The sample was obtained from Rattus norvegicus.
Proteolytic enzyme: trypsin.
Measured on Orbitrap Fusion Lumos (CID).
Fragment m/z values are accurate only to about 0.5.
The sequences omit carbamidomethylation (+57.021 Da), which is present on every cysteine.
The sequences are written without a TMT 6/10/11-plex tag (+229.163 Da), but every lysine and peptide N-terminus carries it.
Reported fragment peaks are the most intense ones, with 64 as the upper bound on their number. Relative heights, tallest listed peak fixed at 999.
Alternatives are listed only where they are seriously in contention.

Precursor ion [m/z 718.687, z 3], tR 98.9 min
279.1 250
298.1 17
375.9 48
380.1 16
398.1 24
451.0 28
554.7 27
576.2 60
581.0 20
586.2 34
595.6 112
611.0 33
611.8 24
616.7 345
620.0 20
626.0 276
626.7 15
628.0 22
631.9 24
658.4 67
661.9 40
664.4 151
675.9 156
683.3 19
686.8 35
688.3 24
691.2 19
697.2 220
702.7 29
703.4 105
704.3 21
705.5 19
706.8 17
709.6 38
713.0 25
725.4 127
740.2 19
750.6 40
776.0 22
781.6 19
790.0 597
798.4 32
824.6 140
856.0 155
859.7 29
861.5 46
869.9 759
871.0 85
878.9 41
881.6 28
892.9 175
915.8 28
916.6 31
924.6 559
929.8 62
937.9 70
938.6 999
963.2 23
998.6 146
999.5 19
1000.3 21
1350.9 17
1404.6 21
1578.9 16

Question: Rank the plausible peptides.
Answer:
  YKPTCNQVECHPY, very high

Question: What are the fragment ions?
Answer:
  279.1 y2
  375.9 b2^2
  398.1 y3-H2O
  554.7 b5^2
  576.2 y4
  626.0 b11^3
  675.9 b7^2
  702.7 y11^2
  713.0 precursor-H2O^3
  725.4 b8^2
  750.6 b2
  790.0 b9^2
  869.9 b10^2
  881.6 y12^2
  938.6 b11^2
  1350.9 b7
  1404.6 y11
  1578.9 b9

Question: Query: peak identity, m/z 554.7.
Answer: m/z 554.7 = b5^2; the first 5 residues (YKPTC), charge 2+.

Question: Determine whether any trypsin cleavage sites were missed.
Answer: Count: 0.

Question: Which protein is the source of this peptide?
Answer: Aldo-keto reductase family 1 member C15 (Akr1c15, D3ZF77), residues 185 to 197; the same sequence is also encoded elsewhere (other genes: 2).

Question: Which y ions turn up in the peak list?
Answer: y2, y4, y11 and y12.